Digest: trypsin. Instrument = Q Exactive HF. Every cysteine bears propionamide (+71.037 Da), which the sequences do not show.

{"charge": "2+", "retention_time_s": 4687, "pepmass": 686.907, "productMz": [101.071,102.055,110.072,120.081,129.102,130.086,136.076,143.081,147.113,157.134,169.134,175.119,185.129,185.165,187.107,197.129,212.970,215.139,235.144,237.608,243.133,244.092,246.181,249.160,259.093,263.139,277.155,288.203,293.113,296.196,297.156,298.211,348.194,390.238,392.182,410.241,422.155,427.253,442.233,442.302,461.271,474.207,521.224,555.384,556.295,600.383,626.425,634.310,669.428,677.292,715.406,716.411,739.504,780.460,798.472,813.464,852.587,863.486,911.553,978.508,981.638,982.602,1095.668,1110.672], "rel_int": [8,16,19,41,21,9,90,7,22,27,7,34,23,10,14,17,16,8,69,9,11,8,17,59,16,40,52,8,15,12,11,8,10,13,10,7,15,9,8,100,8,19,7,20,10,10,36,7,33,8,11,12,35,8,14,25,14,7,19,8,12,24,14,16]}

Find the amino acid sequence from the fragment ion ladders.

The precursor ion at m/z 686.907 carries charge 2+, so its neutral mass is 1371.799 Da.

The y-ion series, read from the C-terminus, with a start of 19.018 (water plus a proton):
y1 147.113: +128.095 = K
y2 246.181: +99.068 = V
y4 442.302: +196.121 = a gap that may be P + V (this step gives no order)
y5 555.384: +113.082 = L/I
y6 626.425: +71.041 = A
y7 739.504: +113.079 = L/I
y8 852.587: +113.083 = L/I
y9 981.638: +129.051 = E
y10 1110.672: +129.034 = E
Last y ion to whole peptide (MH+): 262.13 = a gap that may be V + Y (this step gives no order)

b series, N-terminal end first, starting from the mass of a proton (1.007):
b2 263.139: +262.132 = a gap that may be V + Y (this step gives no order)
b3 392.182: +129.043 = E
b4 521.224: +129.042 = E
b5 634.310: +113.086 = L/I

Combined: [gap 262.132]EELLAL[gap 196.121]VK. These steps give only the mass of each gap. I and L are not distinguished.

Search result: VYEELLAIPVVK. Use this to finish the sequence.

262.132: VY, 262.132 by calculation
196.121: PV, 196.121 by calculation
Its calculated mass is 1371.801 Da, and the precursor gives 1371.799.

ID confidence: 99%
Annotation:
102.06  immonium E
129.10  y1-18
130.09  y1-17
136.08  immonium Y
147.11  y1
235.14  a2
246.18  y2
263.14  b2
296.20  int PVV
298.21  int LLA
392.18  b3
422.16  int YEE
427.25  int ELLA
442.30  y4
521.22  b4
555.38  y5
626.43  y6
634.31  b5
739.50  y7
852.59  y8
981.64  y9
1110.67  y10